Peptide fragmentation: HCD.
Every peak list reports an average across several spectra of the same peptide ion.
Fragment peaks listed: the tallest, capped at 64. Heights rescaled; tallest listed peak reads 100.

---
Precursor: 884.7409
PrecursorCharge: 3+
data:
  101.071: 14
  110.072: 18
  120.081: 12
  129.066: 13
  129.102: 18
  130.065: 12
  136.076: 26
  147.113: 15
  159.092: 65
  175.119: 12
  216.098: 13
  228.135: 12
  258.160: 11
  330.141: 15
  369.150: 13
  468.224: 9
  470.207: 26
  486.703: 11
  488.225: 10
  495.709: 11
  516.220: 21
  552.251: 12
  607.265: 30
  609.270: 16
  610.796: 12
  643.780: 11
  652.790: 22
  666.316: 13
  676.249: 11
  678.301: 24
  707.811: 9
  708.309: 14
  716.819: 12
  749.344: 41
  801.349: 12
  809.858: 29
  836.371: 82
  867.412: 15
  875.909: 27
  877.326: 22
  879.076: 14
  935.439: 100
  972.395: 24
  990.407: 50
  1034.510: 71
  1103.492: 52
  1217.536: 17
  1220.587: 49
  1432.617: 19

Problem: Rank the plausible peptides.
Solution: SGSHFC(+57.02)GGSLINSQWVVSAAHC(+57.02)YK
P(correct): 99%
Next best: none found

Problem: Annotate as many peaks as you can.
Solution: y8 = 935.44, y7 = 836.37, y9 = 1034.51, W immonium = 159.09, b11 = 1103.49, b10 = 990.41, y10 = 1220.59, y6 = 749.34, y4 = 607.27, b15++ = 809.86, Y immonium = 136.08, y3 = 470.21, b10-H2O = 972.40, y5 = 678.30, b13++ = 652.79, b9 = 877.33, b5 = 516.22, b14 = 1432.62, H immonium = 110.07, y1-H2O = 129.10, b12 = 1217.54, b12++ = 609.27, y1 = 147.11, int NSQ = 330.14, Q immonium = 101.07, b14-NH3++ = 708.31, b4 = 369.15, int SQ = 216.10, y11-NH3++ = 666.32, b14++ = 716.82, y10++ = 610.80, F immonium = 120.08, b15-NH3++ = 801.35, int IN = 228.14, b11++ = 552.25, b13-H2O++ = 643.78, b10++ = 495.71, b10-H2O++ = 486.70, b6 = 676.25, a5 = 488.23, y8++ = 468.22, b14-H2O++ = 707.81

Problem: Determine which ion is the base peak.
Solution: m/z 935.439: y8, the last 8 residues (VSAAHCYK), charge 1+.

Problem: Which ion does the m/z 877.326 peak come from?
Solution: m/z 877.326 is b9: the first 9 residues (SGSHFCGGS), charge 1+.